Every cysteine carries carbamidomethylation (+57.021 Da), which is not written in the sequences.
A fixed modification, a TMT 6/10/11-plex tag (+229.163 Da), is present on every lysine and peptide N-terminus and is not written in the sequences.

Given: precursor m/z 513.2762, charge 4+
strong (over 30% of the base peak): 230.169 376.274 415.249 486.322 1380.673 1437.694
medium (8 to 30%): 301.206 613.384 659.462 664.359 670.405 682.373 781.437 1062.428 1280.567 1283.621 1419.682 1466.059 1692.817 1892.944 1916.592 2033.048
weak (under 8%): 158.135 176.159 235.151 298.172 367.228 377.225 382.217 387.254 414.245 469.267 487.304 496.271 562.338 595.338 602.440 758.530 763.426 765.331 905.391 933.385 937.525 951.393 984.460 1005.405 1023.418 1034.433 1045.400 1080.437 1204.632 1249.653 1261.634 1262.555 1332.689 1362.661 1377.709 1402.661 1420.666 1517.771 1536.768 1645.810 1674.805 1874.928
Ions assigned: [(376.274, "y_1 +K"), (984.460, "y_6"), (1283.621, "y_8 +WI"), (1380.673, "y_9 +P"), (1437.694, "y_10 +G"), (1536.768, "y_11 +V"), (301.206, "b_1 +A"), (415.249, "b_2 +N"), (613.384, "b_4 +VV"), (670.405, "b_5 +G"), (1674.805, "b_13"), (1362.661, "y_9-H2O"), (1419.682, "y_10-H2O"), (1420.666, "y_10-NH3"), (387.254, "a_2"), (486.322, "a_3"), (230.169, "tag ion")]
Sequence: ANVVGPWIQQQGEK with a calcium ion in place of two protons (+37.947 Da) (unlocalised)
Match confidence: fairly high
Observed mass: 2049.076 Da

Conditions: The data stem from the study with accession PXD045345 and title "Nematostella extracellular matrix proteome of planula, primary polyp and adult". Sampled organism(s): Nematostella vectensis. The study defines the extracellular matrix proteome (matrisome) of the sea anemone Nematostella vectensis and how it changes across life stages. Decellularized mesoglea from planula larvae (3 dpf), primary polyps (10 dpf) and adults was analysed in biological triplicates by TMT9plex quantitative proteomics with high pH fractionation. Sample conditions: material: decellularized mesoglea (extracellular matrix). The sample was digested using trypsin. MS instrument: Q Exactive.